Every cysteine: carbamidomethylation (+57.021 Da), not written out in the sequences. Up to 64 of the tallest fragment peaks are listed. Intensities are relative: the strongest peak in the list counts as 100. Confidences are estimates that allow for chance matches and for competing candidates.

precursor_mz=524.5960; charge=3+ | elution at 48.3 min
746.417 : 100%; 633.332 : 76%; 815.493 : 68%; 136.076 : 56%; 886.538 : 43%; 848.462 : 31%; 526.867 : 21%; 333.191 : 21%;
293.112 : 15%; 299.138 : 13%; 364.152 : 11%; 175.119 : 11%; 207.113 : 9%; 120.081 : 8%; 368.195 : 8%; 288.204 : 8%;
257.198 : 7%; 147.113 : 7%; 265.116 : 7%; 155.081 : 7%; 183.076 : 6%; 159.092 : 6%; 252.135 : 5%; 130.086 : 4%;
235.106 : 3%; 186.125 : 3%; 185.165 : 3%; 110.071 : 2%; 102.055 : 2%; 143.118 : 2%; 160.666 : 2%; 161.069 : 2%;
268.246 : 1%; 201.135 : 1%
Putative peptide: EAYYEAVLGKDWK [fairly confident, 90%]
PTMs: none; Calculated mass: 1570.7668 Da; Precursor error: -0.4 ppm; Intensity explained: 57%; Cleavages seen: 5 of 12; Taxon: Chlamydomonas reinhardtii; Precursor neutral mass: 1570.766 Da; Order taken from the database: E1-Y3, Y4-V7, G9-D11
Identified fragments:
102.06 a1
130.09 y1-NH3
136.08 imm(Y)
147.11 y1
159.09 imm(W)
183.08 b2-H2O
186.13 internal GK
207.11 internal AY-CO
235.11 internal AY
265.12 internal YE-CO
293.11 internal YE
333.19 y2
364.15 b3
633.33 y5
746.42 y6

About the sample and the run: Organism(s): Chlamydomonas reinhardtii. The sample: material: cells, membrane-enriched pellet; treatment: UV-B; time: 16 h; medium: High Salt Medium. Proteolytic enzyme: trypsin. Spectrometer: Q Exactive HF.